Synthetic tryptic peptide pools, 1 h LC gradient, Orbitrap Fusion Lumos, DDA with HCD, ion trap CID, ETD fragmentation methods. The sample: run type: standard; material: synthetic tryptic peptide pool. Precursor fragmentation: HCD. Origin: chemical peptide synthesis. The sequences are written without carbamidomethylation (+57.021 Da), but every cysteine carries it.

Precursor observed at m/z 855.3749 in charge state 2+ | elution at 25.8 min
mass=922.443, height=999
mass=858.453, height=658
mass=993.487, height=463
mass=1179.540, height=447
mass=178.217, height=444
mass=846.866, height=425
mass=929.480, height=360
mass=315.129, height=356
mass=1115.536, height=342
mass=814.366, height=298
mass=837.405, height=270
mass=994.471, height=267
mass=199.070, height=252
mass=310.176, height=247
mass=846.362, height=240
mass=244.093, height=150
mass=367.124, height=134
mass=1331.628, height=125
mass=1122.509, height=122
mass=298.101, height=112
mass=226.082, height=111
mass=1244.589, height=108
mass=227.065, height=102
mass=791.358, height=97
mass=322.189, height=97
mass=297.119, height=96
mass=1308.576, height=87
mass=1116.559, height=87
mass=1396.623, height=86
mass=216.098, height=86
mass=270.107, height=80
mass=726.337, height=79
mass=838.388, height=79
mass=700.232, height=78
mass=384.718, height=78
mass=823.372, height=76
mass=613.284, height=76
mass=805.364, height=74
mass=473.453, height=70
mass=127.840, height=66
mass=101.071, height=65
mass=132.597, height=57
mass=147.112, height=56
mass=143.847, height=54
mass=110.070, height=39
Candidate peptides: {"QDASEGEAPVQM(+15.99)EFR": 0.99}
Modified residues: oxidation on M12 | Theoretical neutral mass: 1708.7363 Da | Precursor mass error: -0.6 ppm | Intensity explained: 68% | Neutral mass: 1708.735 Da | Order not fixed by the main ion series: P9-V10, Q11-E13, F14-R15
What each peak is: 101.071 [a1], 216.098 [a2], 226.082 [b2-H2O], 227.065 [b2-NH3], 244.093 [b2], 297.119 [b3-H2O], 298.101 [b3-NH3], 315.129 [b3], 322.189 [y2], 700.232 [b7-NH3], 726.337 [y5], 791.358 [y14^2], 823.372 [parent-CH4SO^2], 846.362 [parent-H2O^2], 846.866 [parent-NH3^2], 858.453 [y7-CH4SO], 922.443 [y7], 929.480 [y8-CH4SO], 993.487 [y8], 1115.536 [y10-CH4SO], 1122.509 [y9], 1179.540 [y10], 1244.589 [y11-CH4SO], 1308.576 [y11], 1331.628 [y12-CH4SO]